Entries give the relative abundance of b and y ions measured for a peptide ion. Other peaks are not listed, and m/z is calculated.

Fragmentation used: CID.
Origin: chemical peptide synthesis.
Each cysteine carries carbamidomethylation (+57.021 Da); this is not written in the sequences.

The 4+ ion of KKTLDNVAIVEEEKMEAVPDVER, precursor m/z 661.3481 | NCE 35
615.308[999] = y16+++;615.310[999] = y5;965.004[929] = b17++;1014.538[617] = b18++;676.694[341] = b18+++;308.158[329] = y5++;643.671[328] = b17+++;651.822[222] = y11++;492.298[189] = b9++;830.398[183] = y14++
619.992[183] = b16+++;541.832[161] = b10++;780.864[158] = y13++;929.485[123] = b16++;606.353[98] = b11++;799.443[96] = b14++;799.467[96] = b7;716.343[80] = y12++;785.415[77] = y7;922.459[74] = y16++
670.875[73] = b12++;886.940[70] = y15++;518.257[70] = y4;838.763[67] = y22+++;864.964[60] = b15++;870.504[60] = b8;403.230[53] = y3;735.396[48] = b13++;435.756[47] = b8++;587.300[44] = y10++
400.237[43] = b7++;714.378[42] = y6;586.356[41] = b5;700.399[34] = b6;553.935[32] = y14+++;648.331[31] = y17+++;576.978[30] = b15+++;983.588[29] = b9;823.424[28] = b22+++;523.253[28] = y9++
1045.498[28] = y9;591.629[25] = y15+++;533.298[24] = b14+++;357.693[23] = y6++;762.383[22] = y20+++;747.387[22] = b20+++;796.065[22] = y21+++;724.688[21] = y19+++;686.346[20] = y18+++;404.571[19] = b11+++
391.869[18] = y10+++;471.329[15] = b4;914.458[15] = y8;358.245[13] = b3;304.162[12] = y2;490.600[8] = b13+++;393.211[6] = y7++;1120.578[6] = b20++;257.197[4] = b2;293.682[4] = b5++
290.840[3] = b8+++;1173.593[3] = y10;1082.657[3] = b10;1086.528[3] = y19++;1193.594[3] = y21++;1211.699[2] = b11;234.138[2] = b6+++;267.161[2] = b7+++;202.119[1] = y3++;236.168[1] = b4++
196.123[1] = b5+++;1302.636[1] = y11;1257.641[1] = y22++;1469.785[1] = b13

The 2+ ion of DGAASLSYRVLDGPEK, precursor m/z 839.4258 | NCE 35
1248.622[999] = b12;430.230[682] = y4;781.912[606] = y15++;1133.595[224] = b11;1163.605[83] = y10;545.257[61] = y5;682.364[52] = y12++;717.883[47] = y13++;658.341[46] = y6;1531.739[45] = b15
757.409[45] = y7;1305.643[44] = b13;1020.511[43] = b10;1076.573[43] = y9;921.442[35] = b9;913.510[31] = y8;373.208[30] = y3;1363.722[28] = y12;1276.690[26] = y11;638.848[22] = y11++
753.402[21] = y14++;402.162[9] = b5;244.093[8] = b3;1434.759[7] = y13;315.130[6] = b4;766.373[6] = b15++;701.852[5] = b14++;624.815[5] = b12++;582.306[4] = y10++;602.278[4] = b7
276.155[4] = y2;653.325[3] = b13++;515.246[3] = b6;538.790[3] = y9++;765.341[3] = b8;567.301[3] = b11++;1402.696[2] = b14;461.225[1] = b9++;1505.796[1] = y14;457.259[1] = y8++

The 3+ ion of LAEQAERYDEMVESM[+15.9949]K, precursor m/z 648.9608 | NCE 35
880.877[999] = y14++;816.356[304] = y13++;752.326[301] = y12++;916.396[276] = y15++;603.275[268] = b10++;510.223[211] = y4;609.291[196] = y5;716.808[196] = y11++;668.796[175] = b11++;538.754[161] = b9++
718.330[148] = b12++;740.332[137] = y6;782.851[83] = b13++;869.374[83] = y7;381.180[64] = y3;442.230[51] = b4;513.267[46] = b5;1205.543[40] = b10;574.236[40] = y9++;435.191[36] = y7++
984.401[35] = y8;826.367[32] = b14++;314.171[32] = b3;798.410[30] = b7;1076.501[29] = b9;399.709[29] = b7++;370.669[25] = y6++;961.474[23] = b8;481.241[21] = b8++;1336.584[19] = b11
899.885[17] = b15++;294.148[17] = y2;1147.465[16] = y9;305.149[15] = y5++;185.128[14] = b2;652.286[11] = y10++;191.094[1] = y3++;1564.695[1] = b13

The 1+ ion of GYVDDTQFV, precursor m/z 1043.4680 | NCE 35
926.389[999] = b8;779.321[406] = b7;651.262[135] = b6;823.383[63] = y7;550.214[62] = b5;724.315[39] = y6;393.213[27] = y3;494.261[26] = y4;609.288[15] = y5;435.187[11] = b4
320.160[8] = b3;986.447[1] = y8

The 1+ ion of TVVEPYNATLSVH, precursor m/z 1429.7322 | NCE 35
1001.505[999] = y9;1229.616[298] = y11;1088.562[201] = b10;1130.548[182] = y10;975.478[149] = b9;1274.663[129] = b12;1175.594[129] = b11;741.389[116] = y7;874.430[109] = b8;627.346[107] = y6
556.309[100] = y5;904.452[50] = y8;689.350[28] = b6;1328.684[25] = y12;803.393[22] = b7;429.234[19] = b4;455.261[18] = y4;526.287[7] = b5

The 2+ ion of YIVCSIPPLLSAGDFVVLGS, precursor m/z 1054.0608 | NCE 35
1371.734[999] = b13;1371.752[999] = y14;736.370[319] = b6;736.388[319] = y7;951.478[160] = y10;1156.643[157] = b10;1732.898[155] = b16;793.409[86] = y8;1243.676[84] = b11;1314.713[67] = b12
930.475[63] = b8;1633.829[54] = b15;1274.699[53] = y13;621.361[49] = y6;864.446[48] = y9;474.292[48] = y5;1831.966[47] = b17;1486.761[46] = b14;833.423[30] = b7;1043.559[30] = b9
623.286[29] = b5;375.224[28] = y4;376.223[28] = b3;1064.562[20] = y11;536.254[18] = b4;1484.836[16] = y15;1177.646[14] = y12;1830.967[6] = y18;1571.868[4] = y16